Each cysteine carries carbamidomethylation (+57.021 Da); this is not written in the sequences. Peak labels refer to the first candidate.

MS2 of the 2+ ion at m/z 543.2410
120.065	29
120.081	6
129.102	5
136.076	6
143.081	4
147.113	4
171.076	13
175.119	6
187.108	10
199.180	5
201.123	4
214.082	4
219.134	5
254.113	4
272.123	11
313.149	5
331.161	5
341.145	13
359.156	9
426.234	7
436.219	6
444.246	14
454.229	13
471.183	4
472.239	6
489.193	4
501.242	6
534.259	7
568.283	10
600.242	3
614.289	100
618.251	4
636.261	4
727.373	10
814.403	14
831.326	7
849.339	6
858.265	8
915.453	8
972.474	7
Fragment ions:
y1 +T	120.065
y2 +V	219.134
b6	489.193
b7 +F	636.261
y2-H2O	201.123
b3-H2O	214.082
b6-H2O	471.183
b7-H2O	618.251
b10-H2O	849.339
F immonium	120.081
Interpretation: GSSGEAFGSSVT
P(correct): 0.90
PTMs: none; Chemical formula: C44H68N12O20; Monoisotopic mass: 1084.4673 Da; Error: +0.2 ppm; Intensity explained: 17%; Cleavages seen: 4 of 11; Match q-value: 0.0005; From protein: Keratin, type II cytoskeletal 2 epidermal (KRT2, P35908); Location: 624-635; Neutral mass: 1084.467 Da; Termini: one end was not made by the enzyme

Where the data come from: The biological source of the sample is Homo sapiens. Recorded for this sample: material: laser-microdissected glomeruli from FFPE kidney allograft biopsy. Cleaved with trypsin. Measured on Orbitrap Fusion Lumos.